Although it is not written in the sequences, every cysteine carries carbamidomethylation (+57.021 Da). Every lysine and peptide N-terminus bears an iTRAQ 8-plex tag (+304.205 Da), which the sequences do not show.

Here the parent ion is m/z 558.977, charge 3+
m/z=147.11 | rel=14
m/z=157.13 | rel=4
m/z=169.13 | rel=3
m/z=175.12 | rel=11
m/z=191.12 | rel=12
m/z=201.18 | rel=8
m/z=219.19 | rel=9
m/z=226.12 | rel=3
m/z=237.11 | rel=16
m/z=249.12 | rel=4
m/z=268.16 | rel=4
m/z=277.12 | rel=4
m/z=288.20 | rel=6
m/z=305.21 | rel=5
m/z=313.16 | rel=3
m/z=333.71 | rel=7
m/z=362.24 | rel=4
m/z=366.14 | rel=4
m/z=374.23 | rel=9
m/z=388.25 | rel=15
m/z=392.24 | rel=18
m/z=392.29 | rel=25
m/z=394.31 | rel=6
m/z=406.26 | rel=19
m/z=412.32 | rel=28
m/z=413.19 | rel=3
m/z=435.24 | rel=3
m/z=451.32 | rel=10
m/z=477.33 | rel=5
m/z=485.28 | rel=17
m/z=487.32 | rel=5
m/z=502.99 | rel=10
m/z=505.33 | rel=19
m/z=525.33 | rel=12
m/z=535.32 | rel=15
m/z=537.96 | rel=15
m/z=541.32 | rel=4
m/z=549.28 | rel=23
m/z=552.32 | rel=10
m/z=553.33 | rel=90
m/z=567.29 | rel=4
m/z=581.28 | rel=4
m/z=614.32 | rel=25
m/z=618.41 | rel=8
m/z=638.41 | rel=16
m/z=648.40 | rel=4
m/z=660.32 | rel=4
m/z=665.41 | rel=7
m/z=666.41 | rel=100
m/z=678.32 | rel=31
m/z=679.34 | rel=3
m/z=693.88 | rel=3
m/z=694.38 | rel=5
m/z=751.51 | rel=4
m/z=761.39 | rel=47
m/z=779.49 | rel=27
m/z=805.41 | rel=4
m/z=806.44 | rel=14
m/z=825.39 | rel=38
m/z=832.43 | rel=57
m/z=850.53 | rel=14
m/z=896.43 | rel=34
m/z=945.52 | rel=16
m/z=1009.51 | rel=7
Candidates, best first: {"TFLLAFENM(ox)LR": "99%"}
Modified residues: oxidation on M9
Formula: C70[13C]7H123N18[15N]O20S
Intensity explained: 65%
Cleavages seen: 10 of 10
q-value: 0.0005
Taxon: Phaeodactylum tricornutum
Stretches of unproven order: none
Assignments: 175.12 -> y1+, 288.20 -> y2+, 305.21 -> intact tag, 406.26 -> b1+, 413.19 -> y6++, 435.24 -> y3+, 485.28 -> y4-CH4SO+, 525.33 -> a2+, 535.32 -> b2-H2O+, 549.28 -> y4+, 553.33 -> b2+, 614.32 -> y5-CH4SO+, 638.41 -> a3+, 648.40 -> b3-H2O+, 666.41 -> b3+, 678.32 -> y5+, 761.39 -> y6-CH4SO+, 779.49 -> b4+, 825.39 -> y6+, 832.43 -> y7-CH4SO+, 850.53 -> b5+, 896.43 -> y7+, 945.52 -> y8-CH4SO+, 1009.51 -> y8+

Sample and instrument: Species: Phaeodactylum tricornutum. Experimental condition: material: cells. Protease for the digest: trypsin. Measurements were performed with LTQ Orbitrap Velos as the instrument.